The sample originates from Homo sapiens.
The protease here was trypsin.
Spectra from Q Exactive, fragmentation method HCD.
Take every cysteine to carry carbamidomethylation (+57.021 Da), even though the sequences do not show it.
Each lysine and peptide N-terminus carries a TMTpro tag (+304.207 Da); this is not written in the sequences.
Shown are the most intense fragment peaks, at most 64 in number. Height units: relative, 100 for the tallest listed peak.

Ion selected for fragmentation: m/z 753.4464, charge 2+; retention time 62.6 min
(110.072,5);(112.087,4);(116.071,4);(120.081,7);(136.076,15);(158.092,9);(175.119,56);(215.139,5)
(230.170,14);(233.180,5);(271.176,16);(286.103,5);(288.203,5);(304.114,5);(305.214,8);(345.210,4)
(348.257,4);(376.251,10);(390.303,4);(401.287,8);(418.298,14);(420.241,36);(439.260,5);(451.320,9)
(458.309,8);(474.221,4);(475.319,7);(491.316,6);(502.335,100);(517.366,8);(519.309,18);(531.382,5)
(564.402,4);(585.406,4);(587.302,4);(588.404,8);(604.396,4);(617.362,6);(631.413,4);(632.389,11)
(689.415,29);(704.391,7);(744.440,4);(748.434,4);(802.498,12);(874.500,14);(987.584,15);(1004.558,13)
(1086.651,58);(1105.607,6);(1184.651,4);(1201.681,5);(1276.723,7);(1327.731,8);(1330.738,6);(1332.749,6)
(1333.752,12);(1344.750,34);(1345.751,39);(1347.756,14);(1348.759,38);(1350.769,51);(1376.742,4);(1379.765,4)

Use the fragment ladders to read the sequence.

Precursor m/z 753.4464 at 2+ works out to 1504.878 Da neutral mass.

y series (read from the C-terminus; start 19.018, water plus a proton):
y1 175.119: +156.101 = R
y2 288.203: +113.084 = L/I
y3 401.287: +113.084 = L/I
y4 502.335: +101.048 = T
y5 617.362: +115.027 = D
y6 704.391: +87.029 = S
y8 874.500: +170.109 = a gap, perhaps A + V, or G + L/I
y9 987.584: +113.084 = L/I
y10 1086.651: +99.067 = V
Step from the last y ion to MH+: 419.23 = D with the terminal +304.21

b ladder, starting at 1.007 for a proton, read from the N-terminus:
b1 420.241: +419.234 = D with the terminal +304.21
b2 519.309: +99.068 = V
b3 632.389: +113.080 = L/I
b4 689.415: +57.026 = G
b5 802.498: +113.083 = L/I
b7 1004.558: +202.060 = a gap, perhaps A + M, or D + S
b8 1105.607: +101.049 = T
What remains between the final b ion and the whole peptide (MH+, less water)? 382.27 = a gap that this step does not resolve

The assignment is DVLGISDTLIR, and calculation gives its mass as 1504.879 Da. The ladders do not distinguish L from I.

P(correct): 99%
Explained peaks:
m/z 112.087: imm(R-NH3)
m/z 158.092: y1-NH3
m/z 175.119: y1
m/z 215.139: int(TL)
m/z 271.176: y2-NH3
m/z 286.103: int(SDT-H2O)
m/z 288.203: y2
m/z 304.114: int(SDT)
m/z 305.214: whole tag
m/z 401.287: y3
m/z 420.241: b1
m/z 491.316: a2
m/z 502.335: y4
m/z 519.309: b2
m/z 604.396: a3
m/z 617.362: y5
m/z 632.389: b3
m/z 689.415: b4
m/z 704.391: y6
m/z 744.440: p-H2O++
m/z 802.498: b5
m/z 874.500: y8
m/z 987.584: y9
m/z 1004.558: b7
m/z 1086.651: y10
m/z 1105.607: b8